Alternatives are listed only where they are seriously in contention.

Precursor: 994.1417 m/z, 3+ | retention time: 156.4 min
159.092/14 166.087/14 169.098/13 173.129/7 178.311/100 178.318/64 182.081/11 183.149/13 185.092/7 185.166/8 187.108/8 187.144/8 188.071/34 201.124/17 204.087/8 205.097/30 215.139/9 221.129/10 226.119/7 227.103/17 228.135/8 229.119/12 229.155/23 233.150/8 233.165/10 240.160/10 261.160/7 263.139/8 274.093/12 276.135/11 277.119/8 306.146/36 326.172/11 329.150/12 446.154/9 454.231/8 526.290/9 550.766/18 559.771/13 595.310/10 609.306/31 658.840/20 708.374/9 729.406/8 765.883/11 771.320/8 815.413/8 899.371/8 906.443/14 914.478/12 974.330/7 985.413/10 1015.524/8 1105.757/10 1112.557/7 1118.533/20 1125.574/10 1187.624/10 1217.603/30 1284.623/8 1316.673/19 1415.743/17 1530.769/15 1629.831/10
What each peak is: y1 +W at 205.097, y2 +T at 306.146, y7 at 906.443, b7 at 815.413, b8 +V at 914.478, b9 +T at 1015.524, b10 +C at 1118.533, b10 2+ at 559.771, b11 +V at 1217.603, b11 2+ at 609.306, b12 +V at 1316.673, b12 2+ at 658.840, b13 +V at 1415.743, b13 2+ at 708.374, b14 +D at 1530.769, b14 2+ at 765.883, b15 +V at 1629.831, b10-H2O 2+ at 550.766, internal-PEV at 326.172, internal-SQDD at 446.154, internal-PEVQ at 454.231, imm. W at 159.092
First choice: MISRTPEVTCVVVDVSQDDPEVQFTW
How sure: 90%
Mods: none
Elemental formula: C130H202N32O44S2
Matched intensity: 38%
Bonds covered: 12 of 25
Order not shown by the fragments: M1-E7, S16-D19, P20-F24

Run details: The sample comes from Homo sapiens. Conditions of this sample: method: Orbitrap Fusion Lumos, chymotrypsin digest, EThcD. The protease used was chymotrypsin. Spectra were acquired by HCD fragmentation.